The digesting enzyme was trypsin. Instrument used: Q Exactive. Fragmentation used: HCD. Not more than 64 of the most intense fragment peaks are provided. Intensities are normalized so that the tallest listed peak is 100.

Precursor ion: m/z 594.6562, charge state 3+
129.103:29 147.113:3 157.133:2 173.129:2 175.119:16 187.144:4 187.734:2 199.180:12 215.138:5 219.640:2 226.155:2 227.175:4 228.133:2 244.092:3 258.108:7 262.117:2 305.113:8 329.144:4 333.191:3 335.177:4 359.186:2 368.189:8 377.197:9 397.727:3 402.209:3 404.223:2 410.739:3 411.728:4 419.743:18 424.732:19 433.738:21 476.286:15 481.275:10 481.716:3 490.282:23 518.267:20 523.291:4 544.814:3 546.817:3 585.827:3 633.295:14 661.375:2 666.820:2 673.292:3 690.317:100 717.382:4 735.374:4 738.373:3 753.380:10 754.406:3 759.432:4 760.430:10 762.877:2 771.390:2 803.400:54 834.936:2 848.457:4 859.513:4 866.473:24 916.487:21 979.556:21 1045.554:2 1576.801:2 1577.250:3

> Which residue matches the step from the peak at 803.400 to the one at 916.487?
They sit 113.087 apart, and that matches leucine or isoleucine (L/I) (residue mass 113.084).

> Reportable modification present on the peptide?
No modifications to list.

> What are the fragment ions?
175.119 (y1 +R), 404.223 (y3 +TQ), 518.267 (y4 +N), 633.295 (y5 +D), 690.317 (y6 +G), 803.400 (y7 +L), 916.487 (y8 +L), 834.936 (y15 2+), 377.197 (b7 2+), 866.473 (b8 +I), 433.738 (b8 2+), 979.556 (b9 +L), 490.282 (b9 2+), 673.292 (y6-NH3), 735.374 (b7-H2O), 368.189 (b7-H2O 2+), 848.457 (b8-H2O), 424.732 (b8-H2O 2+), 481.275 (b9-H2O 2+), 187.144 (internal TI-CO), 199.180 (internal IL-CO), 215.138 (internal TI), 227.175 (internal IL)

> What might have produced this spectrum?
LKGDHTTILLGDNTQR - 99%